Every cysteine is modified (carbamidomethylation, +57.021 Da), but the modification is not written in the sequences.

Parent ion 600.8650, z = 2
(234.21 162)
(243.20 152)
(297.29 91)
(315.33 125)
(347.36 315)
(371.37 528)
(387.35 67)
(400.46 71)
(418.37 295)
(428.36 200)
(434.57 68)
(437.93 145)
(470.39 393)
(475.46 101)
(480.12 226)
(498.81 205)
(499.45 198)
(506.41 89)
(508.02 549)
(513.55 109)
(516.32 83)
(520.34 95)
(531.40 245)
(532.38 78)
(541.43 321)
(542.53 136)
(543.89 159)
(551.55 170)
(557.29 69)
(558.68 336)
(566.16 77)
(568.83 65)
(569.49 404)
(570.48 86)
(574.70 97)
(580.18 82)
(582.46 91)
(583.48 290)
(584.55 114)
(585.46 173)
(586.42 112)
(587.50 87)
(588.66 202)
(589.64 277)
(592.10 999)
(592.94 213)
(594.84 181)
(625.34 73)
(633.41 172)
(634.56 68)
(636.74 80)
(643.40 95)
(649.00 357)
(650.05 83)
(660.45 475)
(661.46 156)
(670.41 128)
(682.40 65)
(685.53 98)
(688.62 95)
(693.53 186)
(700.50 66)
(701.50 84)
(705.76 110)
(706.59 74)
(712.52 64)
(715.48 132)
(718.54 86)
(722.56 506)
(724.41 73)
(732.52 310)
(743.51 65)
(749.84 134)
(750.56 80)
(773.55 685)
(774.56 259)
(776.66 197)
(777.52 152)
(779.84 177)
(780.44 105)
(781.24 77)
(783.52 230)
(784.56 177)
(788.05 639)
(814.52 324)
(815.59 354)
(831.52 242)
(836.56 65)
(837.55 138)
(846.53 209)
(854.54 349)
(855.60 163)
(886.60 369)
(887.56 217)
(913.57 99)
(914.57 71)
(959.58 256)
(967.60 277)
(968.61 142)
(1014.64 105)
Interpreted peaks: prec-H2O++ 592.10; y7+ 773.55; y9++ 508.02; y6+ 660.45; y8+ 886.60; b8+ 854.54; b5+ 541.43; y3+ 347.36; y4+ 418.37; b9+ 967.60; y7+ isotope 774.56; y5+ 531.40; b7+ 783.52; y8+ isotope 887.56; b4+ 428.36; y10++ 551.55; b8+ isotope 855.60; y2+ 234.21; y6+ isotope 661.46; b9+ isotope 968.61; b8-NH3+ 837.55; b5+ isotope 542.53; b6+ 670.41; b3+ 315.33; y9+ 1014.64; y6-NH3+ 643.40; b3-H2O+ 297.29; y5+ isotope 532.38; y7++ 387.35; b8-H2O+ 836.56
Best candidate: VSQILEIAISK [firm, 99%]
Mods: none; Theoretical neutral mass: 1199.7125 Da; Matched intensity: 39%; Observed mass: 1199.715 Da

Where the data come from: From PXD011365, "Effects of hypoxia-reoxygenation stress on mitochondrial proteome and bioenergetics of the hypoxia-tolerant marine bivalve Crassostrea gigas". Taxon: Magallana gigas. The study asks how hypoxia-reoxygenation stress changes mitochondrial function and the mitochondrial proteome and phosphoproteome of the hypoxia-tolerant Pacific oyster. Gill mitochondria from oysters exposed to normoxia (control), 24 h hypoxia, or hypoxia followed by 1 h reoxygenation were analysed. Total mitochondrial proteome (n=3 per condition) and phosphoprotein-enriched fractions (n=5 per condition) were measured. Experimental condition: material: gill mitochondria; extract: phosphoprotein-enriched mitochondrial proteins. Enzymatic digestion was performed using trypsin. Low-resolution MS/MS; allow 0.5 m/z on fragment masses.